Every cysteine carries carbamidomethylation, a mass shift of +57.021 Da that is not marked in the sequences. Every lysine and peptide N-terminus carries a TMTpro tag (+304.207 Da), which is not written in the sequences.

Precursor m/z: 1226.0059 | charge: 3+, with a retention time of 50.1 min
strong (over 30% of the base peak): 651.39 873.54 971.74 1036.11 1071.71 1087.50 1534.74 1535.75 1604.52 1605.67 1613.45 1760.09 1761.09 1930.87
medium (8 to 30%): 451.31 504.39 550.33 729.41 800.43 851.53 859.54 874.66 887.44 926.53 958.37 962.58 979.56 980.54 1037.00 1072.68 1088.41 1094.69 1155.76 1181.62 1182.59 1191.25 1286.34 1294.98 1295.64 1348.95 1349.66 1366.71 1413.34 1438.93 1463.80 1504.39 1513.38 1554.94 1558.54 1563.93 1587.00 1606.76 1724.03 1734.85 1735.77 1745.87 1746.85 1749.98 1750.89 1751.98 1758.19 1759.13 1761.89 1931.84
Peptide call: AQGPAASAEEPKPVEAPAANSDQTVTVK
How sure: very high
Elemental formula: C141[13C]21H266N36[15N]6O53
Bond coverage: 21 of 27
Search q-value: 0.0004
Protein match: Brain acid soluble protein 1 (BASP1, P80723)
Residues: 199-226
Order taken from the database: A1-Q2, P4-A5, E10-K12, P13-V14, P17-A18
Interpreted peaks:
ion	m/z
y1	451.31
y2	550.33
y3	651.39
y5	851.53
y6	979.56
y7	1094.69
y8	1181.62
y10	1366.71
y12	1534.74
y14	1734.85
y16	1930.87
y19++	1294.98
y22++	1438.93
y25++	1558.54
y26++	1587.00
b2	504.39
b5	729.41
b6	800.43
b7	887.44
b8	958.37
b9	1087.50
b12	1745.87
b12++	873.54
b14++	971.74
b15++	1036.11
b16++	1071.71
b18++	1155.76
b19++	1191.25
b23++	1413.34
b24++	1463.80
b25++	1513.38
b26++	1563.93
b27++	1613.45
y19-H2O++	1286.34
b25-H2O++	1504.39
b26-H2O++	1554.94
b27-H2O++	1604.52
y6-NH3 or b14-H2O++	962.58
y10-NH3 or b22++	1349.66
y6 isotope	980.54
b9 isotope	1088.41
y8 isotope	1182.59
y12 isotope	1535.75
y14 isotope	1735.77
b12 isotope	1746.85
y16 isotope	1931.84

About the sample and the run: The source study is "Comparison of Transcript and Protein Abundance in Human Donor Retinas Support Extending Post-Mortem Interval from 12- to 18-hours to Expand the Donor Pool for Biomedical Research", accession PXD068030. The sample is from Homo sapiens. The sample: material: retina (macular punch inferior to fovea); mixed in multiplex: post-mortem interval 12 h and 18 h, 7 donors; fraction: high pH fraction 22% acetonitrile. Enzymatic digestion was performed using trypsin. MS2 spectra: CID, acquired on Orbitrap Eclipse. Fragments were measured at unit resolution, so match them within 0.5 m/z.